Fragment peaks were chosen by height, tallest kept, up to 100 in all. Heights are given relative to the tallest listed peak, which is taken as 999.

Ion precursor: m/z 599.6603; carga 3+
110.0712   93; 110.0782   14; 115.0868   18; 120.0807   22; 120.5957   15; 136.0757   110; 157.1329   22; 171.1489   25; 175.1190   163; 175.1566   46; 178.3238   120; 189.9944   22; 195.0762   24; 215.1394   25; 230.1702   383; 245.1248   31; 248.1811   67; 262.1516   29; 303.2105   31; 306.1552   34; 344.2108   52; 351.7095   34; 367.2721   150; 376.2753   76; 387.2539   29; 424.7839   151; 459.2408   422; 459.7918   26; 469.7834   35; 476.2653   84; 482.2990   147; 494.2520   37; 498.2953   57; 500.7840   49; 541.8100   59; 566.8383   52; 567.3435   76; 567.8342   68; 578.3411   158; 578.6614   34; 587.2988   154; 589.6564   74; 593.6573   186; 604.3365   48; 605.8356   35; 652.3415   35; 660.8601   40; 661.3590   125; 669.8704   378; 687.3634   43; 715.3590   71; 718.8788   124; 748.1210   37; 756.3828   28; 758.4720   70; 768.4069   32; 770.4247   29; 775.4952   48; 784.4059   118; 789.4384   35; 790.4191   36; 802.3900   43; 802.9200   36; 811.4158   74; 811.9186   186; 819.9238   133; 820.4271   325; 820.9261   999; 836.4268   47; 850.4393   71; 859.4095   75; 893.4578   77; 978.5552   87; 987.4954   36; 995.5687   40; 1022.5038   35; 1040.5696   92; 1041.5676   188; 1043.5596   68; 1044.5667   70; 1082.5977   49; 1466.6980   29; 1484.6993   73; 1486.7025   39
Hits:
1) [+229.1629]-GGDQQSGYGK[+229.1629]VSR, 99%
Modifications: a TMT 6/10/11-plex tag on the N-terminus and a TMT 6/10/11-plex tag on K10
Chemical formula: C70[13C]8H127N21[15N]2O25
Matched intensity: 41%
Bond coverage: 10 of 12
Order taken from the database: G1-G2, G9-K10
Fragment assignments: y1 +R 175.1190, y2 +S 262.1516, y5 +GK[+229.1629]V 775.4952, y6^2 +Y 469.7834, y7 +G 995.5687, y7^2 498.2953, y8 +S 1082.5977, y8^2 541.8100, y9^2 +Q 605.8356, y10^2 +Q 669.8704, b2 +[+229.1629]-GG 344.2108, b3 +D 459.2408, b4 +Q 587.2988, b5 +Q 715.3590, b6 +S 802.3900, b7 +G 859.4095, b10^2 +YGK[+229.1629] 718.8788, b11^2 +V 768.4069, b12^2 +S 811.9186, y2-NH3 245.1248, y5-NH3 758.4720, y7-NH3 978.5552, y10-H2O^2 660.8601, y10-NH3^2 661.3590, b12-H2O^2 802.9200, a5 687.3634, p-H2O^3 593.6573, Imm-Y 136.0757, cleaved tag 230.1702

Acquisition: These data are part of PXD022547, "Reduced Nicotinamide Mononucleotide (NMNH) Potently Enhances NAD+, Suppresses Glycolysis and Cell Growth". Organism(s): Homo sapiens. The study tests whether reduced nicotinamide mononucleotide (NMNH) raises NAD+ and NADH more strongly than NMN and how it affects glycolysis, the TCA cycle and cell growth. Proteomics of human cultured cells treated with NMNH or control used TMT sixplex labelling, so each run holds a mix of conditions, apparently split into HPLC fractions. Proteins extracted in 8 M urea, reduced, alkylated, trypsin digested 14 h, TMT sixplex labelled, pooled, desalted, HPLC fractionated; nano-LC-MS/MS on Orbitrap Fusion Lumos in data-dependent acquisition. Conditions of this sample: material: cultured cells. Protein digestion was performed with trypsin. Instrument: Orbitrap Fusion Lumos; fragmentation: HCD.